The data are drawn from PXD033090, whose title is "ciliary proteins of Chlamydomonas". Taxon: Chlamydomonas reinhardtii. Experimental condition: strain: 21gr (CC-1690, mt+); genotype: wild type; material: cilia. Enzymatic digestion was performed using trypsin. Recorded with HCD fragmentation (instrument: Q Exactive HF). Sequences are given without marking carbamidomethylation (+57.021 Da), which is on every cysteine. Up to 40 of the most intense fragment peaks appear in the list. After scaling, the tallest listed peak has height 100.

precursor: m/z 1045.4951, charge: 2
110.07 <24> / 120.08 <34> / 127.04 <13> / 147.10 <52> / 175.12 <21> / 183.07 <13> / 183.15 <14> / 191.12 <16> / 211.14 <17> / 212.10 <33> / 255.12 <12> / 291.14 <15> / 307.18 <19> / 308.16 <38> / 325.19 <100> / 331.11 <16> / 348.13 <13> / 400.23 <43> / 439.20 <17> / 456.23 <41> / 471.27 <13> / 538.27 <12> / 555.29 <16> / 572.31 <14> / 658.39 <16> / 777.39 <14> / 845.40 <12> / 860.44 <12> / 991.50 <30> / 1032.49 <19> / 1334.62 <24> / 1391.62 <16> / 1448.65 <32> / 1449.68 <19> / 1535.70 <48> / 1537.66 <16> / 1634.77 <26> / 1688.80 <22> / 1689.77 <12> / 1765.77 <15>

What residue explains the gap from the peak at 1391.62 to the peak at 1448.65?
The gap is 57.03, which matches glycine (G), residue mass 57.02.

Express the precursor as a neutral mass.
That works out to 2088.976 Da: (m/z − 1.00728) × 2.

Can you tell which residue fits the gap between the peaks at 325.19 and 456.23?
The peaks are 131.04 apart, matching methionine (M) with residue mass 131.04.

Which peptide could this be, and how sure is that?
NPIMVSGGPMDSQGFTAPAGR (very strong)

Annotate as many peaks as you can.
120.08,Imm-F
175.12,y1+
183.15,PI-CO internal
211.14,PI internal
212.10,b2+
307.18,b3-H2O+
308.16,b3-NH3+
325.19,b3+
400.23,y4+
439.20,b4-NH3+
456.23,b4+
471.27,y5+
538.27,b5-NH3+
555.29,b5+
572.31,y6+
991.50,y10+
1334.62,y13+
1391.62,y14+
1448.65,y15+
1535.70,y16+
1634.77,y17+
1765.77,y18+

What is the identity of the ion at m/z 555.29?
Peak at m/z 555.29, assigned b5+: the first 5 residues (NPIMV), charge 1+.

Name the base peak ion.
The signal at m/z 325.19 corresponds to b3+, namely the first 3 residues (NPI), charge 1+.

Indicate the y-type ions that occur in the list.
y1, y4, y5, y6, y10, y13, y14, y15, y16, y17 and y18.